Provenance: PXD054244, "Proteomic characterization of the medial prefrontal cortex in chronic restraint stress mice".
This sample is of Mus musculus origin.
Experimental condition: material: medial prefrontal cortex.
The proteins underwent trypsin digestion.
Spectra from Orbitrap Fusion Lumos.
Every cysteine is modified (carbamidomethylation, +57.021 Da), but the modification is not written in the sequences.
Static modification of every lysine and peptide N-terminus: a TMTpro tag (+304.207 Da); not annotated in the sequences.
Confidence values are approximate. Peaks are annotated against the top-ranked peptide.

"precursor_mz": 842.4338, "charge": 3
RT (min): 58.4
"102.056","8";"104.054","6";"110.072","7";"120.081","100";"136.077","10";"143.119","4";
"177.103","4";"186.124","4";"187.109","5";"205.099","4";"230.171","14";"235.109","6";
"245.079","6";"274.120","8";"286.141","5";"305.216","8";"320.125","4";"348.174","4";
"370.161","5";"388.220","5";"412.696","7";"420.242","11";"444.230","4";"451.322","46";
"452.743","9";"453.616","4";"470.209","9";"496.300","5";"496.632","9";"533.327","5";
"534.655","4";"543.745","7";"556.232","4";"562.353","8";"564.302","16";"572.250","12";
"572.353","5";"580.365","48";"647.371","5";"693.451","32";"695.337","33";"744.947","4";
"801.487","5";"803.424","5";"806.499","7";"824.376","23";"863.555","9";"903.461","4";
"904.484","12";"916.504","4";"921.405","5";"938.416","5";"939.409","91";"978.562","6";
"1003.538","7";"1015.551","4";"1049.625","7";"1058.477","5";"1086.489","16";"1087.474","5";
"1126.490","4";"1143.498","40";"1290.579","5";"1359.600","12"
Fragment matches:
  102.056 Imm-E
  104.054 Imm-M
  120.081 Imm-F
  177.103 internal FG-CO
  187.109 internal SV
  205.099 internal FG
  235.109 internal FS
  245.079 internal ED
  286.141 internal VAD
  305.216 intact tag
  320.125 internal DFG
  420.242 b1
  451.322 y1
  562.353 y2-H2O
  564.302 b3
  580.365 y2
  693.451 y3
  695.337 b4
  824.376 b5
  863.555 y5
  921.405 b6-H2O
  939.409 b6
  1049.625 y7
  1058.477 a7
  1086.489 b7
  1143.498 b8
  1290.579 b9
  1359.600 b10-H2O
Call: DSGMEDFGFSVADGLLEK
Match confidence: 0.99
PTMs: only the fixed ones
Molecular formula: C99[13C]14H175N21[15N]4O37S
Intensity explained: 72%
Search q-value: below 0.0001
Organism: Mus musculus